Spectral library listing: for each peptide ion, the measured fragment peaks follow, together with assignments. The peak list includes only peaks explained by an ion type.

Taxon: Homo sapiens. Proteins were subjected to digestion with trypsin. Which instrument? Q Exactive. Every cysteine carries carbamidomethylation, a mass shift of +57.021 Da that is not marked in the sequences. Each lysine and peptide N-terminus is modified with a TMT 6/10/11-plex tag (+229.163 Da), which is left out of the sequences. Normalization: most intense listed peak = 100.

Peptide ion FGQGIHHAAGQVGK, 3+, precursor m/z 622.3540
110.071	100	imm(H)
181.108	9	int HA-CO
186.085	2	int GQ
209.103	17	int HA
230.170	46	whole tag
247.130	4	int HH-CO
257.124	2	int AGQ
275.125	5	int HH
349.243	3	a1
376.275	15	y1
377.239	4	b1
433.296	29	y2
434.259	5	b2
498.792	2	y8^2
532.365	16	y3
534.324	4	a3
539.291	7	b8^2
562.319	14	b3
591.345	7	a4
603.325	4	b10^2
619.340	51	b4
643.400	3	y4-NH3
660.424	5	y4
704.429	46	a5
717.445	17	y5
732.424	49	b5
788.482	20	y6
841.488	17	a6
859.521	16	y7
869.484	31	b6
978.547	7	a7
996.575	3	y8
1006.541	5	b7
Confidence: almost certain, 99%

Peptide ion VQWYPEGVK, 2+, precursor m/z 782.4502
136.076	14	imm(Y)
199.108	2	int PE-CO
227.103	3	int PE
230.170	100	whole tag
284.124	6	int PEG
287.150	5	int QW-CO
301.243	26	a1
315.145	4	int QW
329.239	40	b1
376.275	35	y1
383.193	4	int PEGV
429.302	8	a2
457.297	59	b2
475.343	5	y2
532.365	21	y3
615.381	25	a3
643.376	27	b3
661.408	6	y4
740.456	2	y5-H2O
758.460	50	y5
778.444	14	a4
806.439	14	b4
921.523	13	y6
1032.535	3	b6
1089.546	2	b7
1107.605	3	y7
1218.627	2	y8-NH3
Confidence: almost certain, 99%

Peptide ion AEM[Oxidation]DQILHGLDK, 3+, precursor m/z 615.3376
110.072	100	imm(H)
195.087	12	int HG
223.155	6	int LH-CO
230.170	42	whole tag
244.092	5	int DQ
251.150	6	int LH
273.212	3	a1
301.207	3	b1
308.171	3	int LHG
376.276	44	y1
390.733	2	y5-H2O^2
402.254	6	a2
423.197	2	int HGLD
430.248	11	b2
456.279	3	y6^2
491.306	16	y2
513.287	3	b3-CH4SO
577.285	8	b3
594.001	2	precursor-CH4SO^3
604.386	12	y3
628.315	24	b4-CH4SO
661.407	68	y4
692.312	15	b4
756.373	38	b5-CH4SO
798.467	51	y5
820.372	28	b5
869.461	18	b6-CH4SO
905.453	2	a6
911.550	6	y6
933.459	9	b6
982.540	13	b7-CH4SO
1046.542	2	b7
Confidence: almost certain, 99%

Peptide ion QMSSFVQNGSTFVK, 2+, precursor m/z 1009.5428
120.081	16	imm(F)
207.113	2	int SF-CO
228.134	3	int VQ
230.170	100	whole tag
235.107	3	int SF
243.108	4	int QN
247.145	2	int FV
330.234	37	a1
358.229	60	b1
376.275	31	y1
461.273	10	a2
475.344	10	y2
489.269	22	b2
548.306	11	a3
558.288	3	b3-H2O
576.301	27	b3
622.413	8	y3
635.338	14	a4
645.322	16	b4-H2O
663.334	34	b4
723.462	4	y4
782.407	24	a5
792.392	7	b5-H2O
810.403	30	b5
867.513	3	y6
881.474	3	a6
909.472	11	b6
1037.529	5	b7
Confidence: almost certain, 99%

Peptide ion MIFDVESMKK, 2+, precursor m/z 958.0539
230.170	100	whole tag
333.216	14	a1
361.212	23	b1
376.276	14	y1
446.300	6	a2
474.295	8	b2
733.535	5	y2
736.391	23	b4
864.579	3	y3
964.501	5	b6
Confidence: almost certain, 99%